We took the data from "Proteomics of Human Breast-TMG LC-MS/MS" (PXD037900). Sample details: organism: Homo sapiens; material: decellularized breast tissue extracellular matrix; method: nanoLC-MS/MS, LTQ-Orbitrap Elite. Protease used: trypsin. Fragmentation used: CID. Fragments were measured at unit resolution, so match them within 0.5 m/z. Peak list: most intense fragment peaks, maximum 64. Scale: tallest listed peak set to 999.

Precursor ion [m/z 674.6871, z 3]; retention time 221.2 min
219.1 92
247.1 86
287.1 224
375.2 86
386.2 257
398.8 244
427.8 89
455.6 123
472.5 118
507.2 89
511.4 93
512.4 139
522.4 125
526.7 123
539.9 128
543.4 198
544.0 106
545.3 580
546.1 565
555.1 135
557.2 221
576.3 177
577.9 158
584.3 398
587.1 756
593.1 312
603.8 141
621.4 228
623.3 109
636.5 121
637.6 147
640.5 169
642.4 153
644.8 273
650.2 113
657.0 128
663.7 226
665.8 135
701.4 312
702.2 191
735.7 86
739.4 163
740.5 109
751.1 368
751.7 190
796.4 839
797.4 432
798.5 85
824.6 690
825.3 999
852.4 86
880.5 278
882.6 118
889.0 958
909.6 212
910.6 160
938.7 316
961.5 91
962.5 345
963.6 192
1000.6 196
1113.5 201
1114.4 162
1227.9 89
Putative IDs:
#1 DMQFVLHELLGVENHLK [99%]
Modified residues: none | Chemical formula: C91H144N24O26S | Calculated monoisotopic mass: 2021.0404 Da | Precursor mass error: -0.5 ppm | Bond coverage: 13 of 16 | Precursor neutral mass: 2021.039 Da
Matched peaks:
a2+	219.1
b2+	247.1
b3+	375.2
y7++	398.8
y8++	455.6
y4+	511.4
b4+	522.4
b9++	557.2
y10++	576.3
y15+++	593.1
b5+	621.4
y5-NH3+	623.3
y5+	640.5
b11++	642.4
y11++	644.8
y12++	701.4
y6+	739.4
y13++	751.1
y7+	796.4
y7+ M+1	797.4
y14++	824.6
y15++	889.0
y8+	909.6
b16++	938.7
b8+	1000.6
b9+	1113.5
b9+ M+1	1114.4